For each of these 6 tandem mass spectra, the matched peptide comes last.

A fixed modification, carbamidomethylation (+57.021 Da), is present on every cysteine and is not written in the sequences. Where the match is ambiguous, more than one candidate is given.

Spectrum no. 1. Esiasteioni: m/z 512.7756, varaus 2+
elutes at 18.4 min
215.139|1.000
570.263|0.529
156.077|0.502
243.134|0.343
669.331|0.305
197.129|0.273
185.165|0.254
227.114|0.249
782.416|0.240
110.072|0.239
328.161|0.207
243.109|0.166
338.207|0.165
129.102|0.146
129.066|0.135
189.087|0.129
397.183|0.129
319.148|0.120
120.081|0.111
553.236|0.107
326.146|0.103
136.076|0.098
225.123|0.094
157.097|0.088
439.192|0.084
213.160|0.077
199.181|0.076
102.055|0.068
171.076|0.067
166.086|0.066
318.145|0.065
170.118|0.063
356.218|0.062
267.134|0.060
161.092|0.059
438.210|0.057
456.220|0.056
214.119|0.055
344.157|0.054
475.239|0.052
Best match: EILVNQTAH
ID confidence: very high, 99%
Elemental formula: C44H73N13O15
Calculated monoisotopic mass: 1023.5349 Da
Error: +1.7 ppm
Protein: Protein transport protein Sec24D (SEC24D, O94855)
Measured neutral mass: 1023.537 Da
Peaks accounted for: 156.077 -> y1, 227.114 -> y2, 328.161 -> y3, 456.220 -> y4, 570.263 -> y5, 669.331 -> y6, 782.416 -> y7, 243.134 -> b2, 356.218 -> b3, 438.210 -> y4-18, 439.192 -> y4-17, 553.236 -> y5-17, 225.123 -> b2-18, 338.207 -> b3-18, 102.055 -> a1, 215.139 -> a2, 185.165 -> internal LV-28, 213.160 -> internal LV, 214.119 -> internal VN, 243.109 -> internal NQ, 326.146 -> internal NQT-18, 344.157 -> internal NQT, 110.072 -> immonium H

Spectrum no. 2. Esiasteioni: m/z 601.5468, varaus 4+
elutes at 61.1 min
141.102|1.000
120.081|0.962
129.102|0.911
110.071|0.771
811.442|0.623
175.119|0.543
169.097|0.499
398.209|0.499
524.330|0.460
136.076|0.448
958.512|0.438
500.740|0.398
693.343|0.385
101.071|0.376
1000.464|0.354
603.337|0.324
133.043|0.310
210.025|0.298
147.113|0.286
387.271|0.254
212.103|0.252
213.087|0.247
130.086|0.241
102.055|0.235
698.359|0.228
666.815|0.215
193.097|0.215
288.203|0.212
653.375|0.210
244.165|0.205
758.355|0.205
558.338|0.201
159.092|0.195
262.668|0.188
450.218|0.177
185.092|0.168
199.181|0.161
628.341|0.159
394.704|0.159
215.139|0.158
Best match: APPRPCHTTPDSQFGTEHVLR
ID confidence: high, 90%
Elemental formula: C103H159N33O32S
Calculated monoisotopic mass: 2402.1550 Da
Error: +1.3 ppm
Protein: Extended synaptotagmin-1 (ESYT1, Q9BSJ8)
Measured neutral mass: 2402.158 Da
Peaks accounted for: 175.119 -> y1, 288.203 -> y2, 387.271 -> y3, 524.330 -> y4, 262.668 -> y4^2, 653.375 -> y5, 811.442 -> y7, 958.512 -> y8, 693.343 -> y12^2, 169.097 -> b2, 450.218 -> b8-18^2, 500.740 -> b9-18^2, 141.102 -> a2, 185.092 -> internal PD-28, 213.087 -> internal PD, 101.071 -> immonium Q, 102.055 -> immonium E, 110.071 -> immonium H, 120.081 -> immonium F, 133.043 -> immonium C(cam)

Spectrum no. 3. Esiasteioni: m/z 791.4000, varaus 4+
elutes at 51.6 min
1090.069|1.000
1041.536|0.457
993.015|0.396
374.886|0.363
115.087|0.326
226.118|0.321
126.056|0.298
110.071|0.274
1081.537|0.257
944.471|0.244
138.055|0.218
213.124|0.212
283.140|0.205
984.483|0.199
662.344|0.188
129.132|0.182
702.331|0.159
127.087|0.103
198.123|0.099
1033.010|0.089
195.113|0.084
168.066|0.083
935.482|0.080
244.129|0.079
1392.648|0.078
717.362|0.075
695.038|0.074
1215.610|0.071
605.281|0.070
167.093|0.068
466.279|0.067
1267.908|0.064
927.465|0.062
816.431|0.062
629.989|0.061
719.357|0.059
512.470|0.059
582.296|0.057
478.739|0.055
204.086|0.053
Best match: PQGPPQQGGHPPPPQGRPQGPPQQGGHPRPP
ID confidence: high, 90%
Elemental formula: C138H208N48O39
Calculated monoisotopic mass: 3161.5768 Da
Error: -1.9 ppm
Protein: Salivary acidic proline-rich phosphoprotein 1/2 (PRH1, P02810)
Measured neutral mass: 3161.571 Da
Peaks accounted for: 213.124 -> y2, 466.279 -> y4, 944.471 -> y18^2, 629.989 -> y18^3, 993.015 -> y19^2, 662.344 -> y19^3, 1041.536 -> y20^2, 1090.069 -> y21^2, 1215.610 -> y24^2, 226.118 -> b2, 283.140 -> b3, 984.483 -> b10, 1081.537 -> b11, 195.113 -> y2-18, 478.739 -> y9-17^2, 1033.010 -> y20-17^2, 198.123 -> a2, 605.281 -> internal PQQGGH, 110.071 -> immonium H

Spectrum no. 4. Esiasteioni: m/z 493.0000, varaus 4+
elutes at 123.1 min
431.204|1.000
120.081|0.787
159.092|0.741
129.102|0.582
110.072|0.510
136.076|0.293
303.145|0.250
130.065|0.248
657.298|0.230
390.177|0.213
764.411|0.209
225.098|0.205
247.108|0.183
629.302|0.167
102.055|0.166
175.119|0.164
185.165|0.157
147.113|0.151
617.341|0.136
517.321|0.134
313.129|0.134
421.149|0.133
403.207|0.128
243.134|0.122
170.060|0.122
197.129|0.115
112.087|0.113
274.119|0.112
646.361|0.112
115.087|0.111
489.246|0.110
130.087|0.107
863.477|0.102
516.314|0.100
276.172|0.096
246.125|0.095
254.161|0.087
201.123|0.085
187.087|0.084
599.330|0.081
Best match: EYRPETGSWVFKVSHF
ID confidence: high, 90%
Elemental formula: C93H129N23O25
Calculated monoisotopic mass: 1967.9530 Da
Error: +9.1 ppm
Protein: Nuclear pore complex protein Nup98-Nup96 (NUP98, P52948)
Measured neutral mass: 1967.971 Da
Peaks accounted for: 303.145 -> y2, 390.177 -> y3, 489.246 -> y4, 617.341 -> y5, 764.411 -> y6, 863.477 -> y7, 599.330 -> y5-18, 431.204 -> b3-18, 657.298 -> b5-18, 102.055 -> a1, 225.098 -> internal SH, 246.125 -> internal SW-28, 254.161 -> internal RP, 274.119 -> internal SW, 276.172 -> internal FK, 110.072 -> immonium H, 112.087 -> immonium R-17, 120.081 -> immonium F, 136.076 -> immonium Y, 159.092 -> immonium W

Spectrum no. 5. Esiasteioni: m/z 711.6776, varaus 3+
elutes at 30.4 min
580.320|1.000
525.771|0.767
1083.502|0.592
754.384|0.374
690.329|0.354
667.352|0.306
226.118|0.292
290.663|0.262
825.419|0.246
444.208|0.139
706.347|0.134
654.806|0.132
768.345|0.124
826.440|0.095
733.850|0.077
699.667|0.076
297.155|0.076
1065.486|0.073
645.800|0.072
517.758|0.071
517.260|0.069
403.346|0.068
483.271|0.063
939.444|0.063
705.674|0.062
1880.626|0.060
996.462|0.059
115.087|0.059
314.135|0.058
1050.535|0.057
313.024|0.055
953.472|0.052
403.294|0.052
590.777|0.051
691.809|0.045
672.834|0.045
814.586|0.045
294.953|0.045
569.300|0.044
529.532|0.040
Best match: SPEPGPSSSIGSPQASSPPRPN
ID confidence: high, 90%
Elemental formula: C89H141N27O34
Calculated monoisotopic mass: 2132.0134 Da
Error: -1.1 ppm
Protein: Zinc finger protein 581 (ZNF581, Q9P0T4)
Measured neutral mass: 2132.011 Da
Peaks accounted for: 483.271 -> y4, 580.320 -> y5, 290.663 -> y5^2, 667.352 -> y6, 754.384 -> y7, 825.419 -> y8, 953.472 -> y9, 1050.535 -> y10, 525.771 -> y10^2, 314.135 -> b3, 939.444 -> b10, 996.462 -> b11, 1083.502 -> b12, 517.260 -> y10-17^2, 1065.486 -> b12-18, 705.674 -> precursor-18^3, 226.118 -> internal PQ, 297.155 -> internal PQA, 517.758 -> y10-17^2 iso1

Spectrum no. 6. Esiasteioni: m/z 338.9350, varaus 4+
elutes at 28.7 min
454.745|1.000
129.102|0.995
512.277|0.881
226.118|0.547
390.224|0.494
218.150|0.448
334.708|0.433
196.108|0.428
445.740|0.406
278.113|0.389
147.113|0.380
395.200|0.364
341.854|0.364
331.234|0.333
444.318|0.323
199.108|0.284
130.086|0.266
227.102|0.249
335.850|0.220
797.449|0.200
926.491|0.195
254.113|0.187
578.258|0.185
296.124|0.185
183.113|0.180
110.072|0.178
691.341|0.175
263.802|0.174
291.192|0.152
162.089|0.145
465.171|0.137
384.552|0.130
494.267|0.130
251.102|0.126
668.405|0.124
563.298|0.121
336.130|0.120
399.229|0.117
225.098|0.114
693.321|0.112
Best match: NSKPEESHLLAK
ID confidence: very high, 99%
Elemental formula: C58H97N17O20
Calculated monoisotopic mass: 1351.7096 Da
Error: +1.0 ppm
Protein: Proenkephalin-A (PENK, P01210)
Measured neutral mass: 1351.711 Da
Peaks accounted for: 147.113 -> y1, 218.150 -> y2, 331.234 -> y3, 444.318 -> y4, 291.192 -> y5^2, 668.405 -> y6, 334.708 -> y6^2, 797.449 -> y7, 399.229 -> y7^2, 926.491 -> y8, 512.277 -> y9^2, 341.854 -> y9^3, 384.552 -> y10^3, 129.102 -> y1-18, 130.086 -> y1-17, 390.224 -> y7-18^2, 454.745 -> y8-18^2, 199.108 -> internal PE-28, 225.098 -> internal SH, 227.102 -> internal PE, 693.321 -> internal PEESHL, 110.072 -> immonium H

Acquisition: This sample is of Homo sapiens origin. For these spectra the fragmentation method was HCD.